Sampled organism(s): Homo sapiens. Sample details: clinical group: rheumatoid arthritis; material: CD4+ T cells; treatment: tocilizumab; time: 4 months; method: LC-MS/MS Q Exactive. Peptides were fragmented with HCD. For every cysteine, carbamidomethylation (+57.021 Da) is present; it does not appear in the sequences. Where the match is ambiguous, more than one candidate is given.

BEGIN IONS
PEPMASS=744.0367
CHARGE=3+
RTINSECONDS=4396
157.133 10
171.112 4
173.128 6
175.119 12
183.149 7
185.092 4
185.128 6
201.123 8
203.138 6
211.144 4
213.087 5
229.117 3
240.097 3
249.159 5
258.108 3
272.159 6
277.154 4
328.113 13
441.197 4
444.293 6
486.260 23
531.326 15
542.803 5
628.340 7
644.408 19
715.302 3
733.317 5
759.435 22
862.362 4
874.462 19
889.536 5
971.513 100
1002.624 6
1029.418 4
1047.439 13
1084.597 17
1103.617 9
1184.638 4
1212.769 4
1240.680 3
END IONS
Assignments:
- 175.12: y1 +R
- 444.29: y4 +GVI
- 531.33: y5 +S
- 644.41: y6 +L
- 759.44: y7 +D
- 874.46: y8 +D
- 971.51: y9 +P
- 486.26: y9^2+
- 1084.60: y10 +L
- 542.80: y10^2+
- 1240.68: y12 +GV
- 185.13: b2 +AL
- 272.16: b3 +S
- 733.32: b7
- 862.36: b8 +E
- 1047.44: b10 +QG
- 715.30: b7-18
- 157.13: a2
- 173.13: internal LS-28
- 183.15: internal LP-28
- 185.09: internal PD-28
- 201.12: internal LS
- 211.14: internal LP
- 213.09: internal PD
- 229.12: internal DL
- 240.10: internal EQ-18
- 258.11: internal EQ
- 328.11: internal PDD
- 441.20: internal LPDD
Interpretation: ALSCTAEEQGVLPDDLSGVIR [99%]
Modifications: only the fixed ones
Calculated monoisotopic mass: 2229.0947 Da
Explained intensity: 86%
Bonds covered: 14 of 20
Protein: Guanine nucleotide-binding protein G(i) subunit alpha-2 (GNAI2, P04899)
Protein's organism: Homo sapiens
Neutral mass: 2229.088 Da
Order taken from the database: A1-L2, C4-E7, G18-I20